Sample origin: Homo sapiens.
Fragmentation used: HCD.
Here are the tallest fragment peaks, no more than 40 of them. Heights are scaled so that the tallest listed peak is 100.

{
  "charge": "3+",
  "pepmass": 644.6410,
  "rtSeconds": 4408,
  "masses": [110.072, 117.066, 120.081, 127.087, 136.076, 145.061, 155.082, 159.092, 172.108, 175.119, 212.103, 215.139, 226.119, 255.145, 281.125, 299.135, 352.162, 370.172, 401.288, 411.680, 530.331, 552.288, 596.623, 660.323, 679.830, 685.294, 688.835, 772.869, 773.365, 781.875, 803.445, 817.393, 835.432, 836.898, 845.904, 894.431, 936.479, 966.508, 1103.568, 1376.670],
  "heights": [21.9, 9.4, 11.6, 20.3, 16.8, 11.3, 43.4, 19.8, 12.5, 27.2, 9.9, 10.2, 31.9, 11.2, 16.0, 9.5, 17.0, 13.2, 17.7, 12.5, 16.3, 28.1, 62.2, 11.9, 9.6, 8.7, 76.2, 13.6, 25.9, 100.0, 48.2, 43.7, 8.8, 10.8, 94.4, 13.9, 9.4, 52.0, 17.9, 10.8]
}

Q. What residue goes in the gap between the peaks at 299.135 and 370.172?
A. The residue mass of alanine (A) is 71.037, which matches the gap of 71.037.

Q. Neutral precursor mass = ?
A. Using (m/z − 1.00728) × 3, the mass is 1930.901 Da.

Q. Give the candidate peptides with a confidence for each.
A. SGPGAWGTDHYC(cam)LELLR
Posterior probability: 0.99
Other contenders: none in contention

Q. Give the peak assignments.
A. 175.119 y1 | 401.288 y3 | 530.331 y4 | 803.445 y6 | 966.508 y7 | 1103.568 y8 | 552.288 y8^2 | 660.323 y10^2 | 1376.670 y11 | 688.835 y11^2 | 781.875 y12^2 | 817.393 y13^2 | 845.904 y14^2 | 894.431 y15^2 | 596.623 y15^3 | 145.061 b2 | 299.135 b4 | 370.172 b5 | 679.830 y11-H2O^2 | 772.869 y12-H2O^2 | 773.365 y12-NH3^2 | 836.898 y14-H2O^2 | 281.125 b4-H2O | 352.162 b5-H2O | 117.066 a2 | 127.087 int(GP-CO) | 155.082 int(GP) | 212.103 int(GPG) | 226.119 int(PGA) | 110.072 immonium H | 136.076 immonium Y | 159.092 immonium W